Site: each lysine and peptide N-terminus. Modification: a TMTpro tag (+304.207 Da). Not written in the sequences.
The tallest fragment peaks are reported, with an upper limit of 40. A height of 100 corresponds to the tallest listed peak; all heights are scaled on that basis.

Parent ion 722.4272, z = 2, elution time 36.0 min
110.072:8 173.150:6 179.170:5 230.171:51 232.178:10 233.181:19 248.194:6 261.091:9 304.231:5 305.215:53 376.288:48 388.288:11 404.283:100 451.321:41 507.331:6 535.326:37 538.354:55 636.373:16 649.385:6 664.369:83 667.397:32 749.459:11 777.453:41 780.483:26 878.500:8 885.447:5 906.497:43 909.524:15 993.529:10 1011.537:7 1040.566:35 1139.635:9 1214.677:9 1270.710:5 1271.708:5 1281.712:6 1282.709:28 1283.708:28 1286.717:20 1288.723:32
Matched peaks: y1 451.32 | y2 538.35 | y3 667.40 | y4 780.48 | y5 909.52 | y6 1040.57 | b1 404.28 | b2 535.33 | b3 664.37 | b4 777.45 | b5 906.50 | b6 993.53 | y3-H2O 649.39 | a1 376.29 | a2 507.33 | a3 636.37 | a4 749.46 | a5 878.50 | internal ME 261.09 | cleaved tag 305.22
Best match: VMELESK (confidence 99%)
Elemental formula: C51[13C]14H112N10[15N]4O19S | Precursor error: +6.8 ppm | Intensity explained: 71% | Backbone bonds with an ion: 6 of 6 | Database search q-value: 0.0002 | Taxon: Mus musculus | Neutral mass: 1442.840 Da | Order not shown by the fragments: none

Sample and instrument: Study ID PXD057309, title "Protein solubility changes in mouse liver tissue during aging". Origin (species): Mus musculus. Experimental condition: run type: fraction series; material: liver; fraction: 40. The enzyme used for digestion was trypsin. Instrument: Orbitrap Exploris 480; fragmentation: HCD.